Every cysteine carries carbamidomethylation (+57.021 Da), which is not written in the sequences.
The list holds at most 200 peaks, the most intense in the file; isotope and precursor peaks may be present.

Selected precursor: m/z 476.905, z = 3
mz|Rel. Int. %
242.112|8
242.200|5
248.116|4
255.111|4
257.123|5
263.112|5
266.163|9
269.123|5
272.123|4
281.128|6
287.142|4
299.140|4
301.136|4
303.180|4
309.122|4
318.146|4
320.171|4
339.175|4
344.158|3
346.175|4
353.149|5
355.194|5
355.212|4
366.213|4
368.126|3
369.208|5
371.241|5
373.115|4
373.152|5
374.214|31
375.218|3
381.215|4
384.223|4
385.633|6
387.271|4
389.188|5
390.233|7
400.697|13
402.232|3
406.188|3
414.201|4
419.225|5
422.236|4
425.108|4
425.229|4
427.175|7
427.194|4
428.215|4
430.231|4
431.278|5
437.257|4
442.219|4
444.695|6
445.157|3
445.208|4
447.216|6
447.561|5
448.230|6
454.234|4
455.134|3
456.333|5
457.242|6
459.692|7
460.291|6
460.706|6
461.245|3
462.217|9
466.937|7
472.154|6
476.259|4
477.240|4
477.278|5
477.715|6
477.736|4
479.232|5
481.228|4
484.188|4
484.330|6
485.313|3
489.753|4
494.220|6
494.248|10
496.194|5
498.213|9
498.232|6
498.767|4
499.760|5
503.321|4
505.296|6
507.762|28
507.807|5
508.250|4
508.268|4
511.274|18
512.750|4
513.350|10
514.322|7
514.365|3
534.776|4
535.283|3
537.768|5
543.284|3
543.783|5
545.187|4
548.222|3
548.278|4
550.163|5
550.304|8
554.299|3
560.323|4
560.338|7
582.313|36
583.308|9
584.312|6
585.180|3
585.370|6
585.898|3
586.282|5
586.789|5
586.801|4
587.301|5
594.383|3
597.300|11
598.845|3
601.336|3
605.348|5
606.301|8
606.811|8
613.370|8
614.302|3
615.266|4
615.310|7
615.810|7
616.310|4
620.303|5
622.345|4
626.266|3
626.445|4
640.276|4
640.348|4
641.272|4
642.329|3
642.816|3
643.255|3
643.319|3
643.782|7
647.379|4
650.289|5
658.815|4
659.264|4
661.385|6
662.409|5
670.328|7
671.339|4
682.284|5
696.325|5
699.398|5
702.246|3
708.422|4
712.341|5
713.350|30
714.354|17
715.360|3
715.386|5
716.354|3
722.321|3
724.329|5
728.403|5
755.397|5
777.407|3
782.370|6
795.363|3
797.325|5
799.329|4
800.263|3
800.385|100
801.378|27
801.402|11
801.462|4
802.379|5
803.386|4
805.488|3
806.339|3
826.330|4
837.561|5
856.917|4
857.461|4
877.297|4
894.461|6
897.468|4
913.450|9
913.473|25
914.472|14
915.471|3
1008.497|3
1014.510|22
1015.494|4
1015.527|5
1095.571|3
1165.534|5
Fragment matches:
257.123	b4
303.180	y3
344.158	b5
374.214	y4
375.218	y4 13C
400.697	y8++
427.175	SMAH internal
448.230	y9-H2O++
457.242	y9++
494.248	y5-NH3
498.232	b7-H2O
507.762	y10++
508.268	y10++ 13C
511.274	y5
534.776	y11-NH3++
535.283	y11-NH3++ 13C
543.284	y11++
582.313	y6
586.789	y12++
606.301	y13-H2O++
615.310	y13++
615.810	y13++ 13C
616.310	y13++ 13C2
670.328	y15-H2O++
696.325	y7-NH3
713.350	y7
714.354	y7 13C
715.360	y7 13C2
716.354	b9
782.370	y8-H2O
800.385	y8
913.473	y9
914.472	y9 13C
915.471	y9 13C2
1014.510	y10
1165.534	b14-H2O
Ranking: {"AGAGSATLSMAHAGAR": "almost certain, 99%"}
PTMs: none
Backbone bonds with an ion: 11 of 15
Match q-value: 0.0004
Residues the ladder does not order: A1-A3, G14-R16

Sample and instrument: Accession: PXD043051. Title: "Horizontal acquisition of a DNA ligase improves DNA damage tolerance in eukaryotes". The sample material stems from Adineta vaga. Conditions of this sample: material: whole animal soluble protein extract. Peptides were produced with trypsin as the protease. Instrument = timsTOF Pro.